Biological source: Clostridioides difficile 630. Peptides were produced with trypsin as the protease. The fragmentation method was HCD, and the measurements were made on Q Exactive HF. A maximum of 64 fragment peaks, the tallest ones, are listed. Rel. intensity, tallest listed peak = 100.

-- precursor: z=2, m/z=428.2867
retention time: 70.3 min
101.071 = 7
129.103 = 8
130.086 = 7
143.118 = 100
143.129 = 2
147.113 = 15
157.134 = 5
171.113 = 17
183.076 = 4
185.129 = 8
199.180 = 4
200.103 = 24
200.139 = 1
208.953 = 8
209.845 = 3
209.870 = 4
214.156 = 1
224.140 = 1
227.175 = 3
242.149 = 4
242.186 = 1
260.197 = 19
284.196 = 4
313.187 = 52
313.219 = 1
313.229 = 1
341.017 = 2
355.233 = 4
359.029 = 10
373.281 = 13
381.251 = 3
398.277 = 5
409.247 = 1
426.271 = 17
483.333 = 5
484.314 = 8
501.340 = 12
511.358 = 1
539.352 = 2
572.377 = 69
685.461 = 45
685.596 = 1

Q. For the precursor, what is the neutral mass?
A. From (m/z − 1.00728) × 2 we get 854.559 Da.

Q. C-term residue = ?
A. K, lysine.

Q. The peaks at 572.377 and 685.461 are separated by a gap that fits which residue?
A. Gap of 113.084 observed, consistent with residue mass 113.084 for leucine or isoleucine (L/I).

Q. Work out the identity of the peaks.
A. 147.11 y1 +K; 260.20 y2 +L; 373.28 y3 +I; 501.34 y4 +Q; 572.38 y5 +A; 685.46 y6 +I; 171.11 b2 +GL; 284.20 b3 +I; 355.23 b4 +A; 129.10 y1-18; 130.09 y1-17; 242.19 y2-18; 483.33 y4-18; 484.31 y4-17; 143.12 a2; 157.13 internal-IA-28; 185.13 internal-IA; 199.18 internal-LI-28; 200.10 internal-AQ; 214.16 internal-QI-28; 227.18 internal-LI; 242.15 internal-QI; 313.19 internal-IAQ; 426.27 internal-LIAQ; 101.07 imm. Q

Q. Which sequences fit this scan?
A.
#1 GLIAQILK - very high, 99%

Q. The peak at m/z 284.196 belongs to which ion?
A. Ion b3 is the peak at m/z 284.196: the first 3 residues (GLI), charge 1+.

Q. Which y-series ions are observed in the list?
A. y1, y2, y3, y4, y5 and y6.